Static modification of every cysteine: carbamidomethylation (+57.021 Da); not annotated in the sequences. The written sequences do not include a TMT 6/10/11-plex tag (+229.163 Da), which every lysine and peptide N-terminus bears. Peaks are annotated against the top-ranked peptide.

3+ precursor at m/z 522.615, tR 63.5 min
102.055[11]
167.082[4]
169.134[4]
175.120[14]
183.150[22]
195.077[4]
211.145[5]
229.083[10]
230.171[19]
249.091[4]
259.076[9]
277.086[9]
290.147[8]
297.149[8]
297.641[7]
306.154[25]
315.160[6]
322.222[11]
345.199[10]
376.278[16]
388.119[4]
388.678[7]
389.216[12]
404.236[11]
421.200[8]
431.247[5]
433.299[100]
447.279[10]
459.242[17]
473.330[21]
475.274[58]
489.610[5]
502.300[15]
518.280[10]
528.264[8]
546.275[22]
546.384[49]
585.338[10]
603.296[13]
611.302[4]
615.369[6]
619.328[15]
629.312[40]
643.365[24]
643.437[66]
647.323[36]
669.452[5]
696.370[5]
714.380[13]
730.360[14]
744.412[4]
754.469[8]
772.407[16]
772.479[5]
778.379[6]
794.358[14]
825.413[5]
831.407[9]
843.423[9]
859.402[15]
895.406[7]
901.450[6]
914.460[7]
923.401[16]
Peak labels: {"y(1) +K": 376.278, "y(2) +G": 433.299, "y(3) +L": 546.384, "y(4) +P": 643.437, "y(4)^2+": 322.222, "y(5) +E": 772.479, "b(1) +D": 345.199, "b(2) +N": 459.242, "b(3) +S": 546.275, "b(4) +T": 647.323, "b(5) +M(+15.99)": 794.358, "b(6) +E": 923.401, "y(5)-H2O": 754.469, "b(3)-H2O": 528.264, "b(4)-H2O": 629.312, "b(5)-CH4SO": 730.360, "b(6)-CH4SO": 859.402, "a(2)": 431.247, "a(3)": 518.280, "a(4)": 619.328, "a(6)": 895.406, "PL-CO internal": 183.150, "PL internal": 211.145, "TM(+15.99) internal": 249.091, "M(+15.99)E-H2O internal": 259.076, "M(+15.99)E internal": 277.086, "immonium E": 102.055, "intact tag": 230.171}
Proposed sequence: DNSTM(+15.99)EPLGK
Confidence in the match: firm, 99%
Runners-up: none
Modifications: oxidation on M5
Calculated mass: 1564.8173 Da
Explained intensity: 60%
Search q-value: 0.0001
Taxon: Desulfitobacterium hafniense
Measured neutral mass: 1564.823 Da

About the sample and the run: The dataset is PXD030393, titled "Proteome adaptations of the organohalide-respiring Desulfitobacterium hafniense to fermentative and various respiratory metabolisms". The specimen is from Desulfitobacterium hafniense DCB-2. Protease used: trypsin. Note that the data were acquired on Orbitrap Fusion Lumos with HCD fragmentation.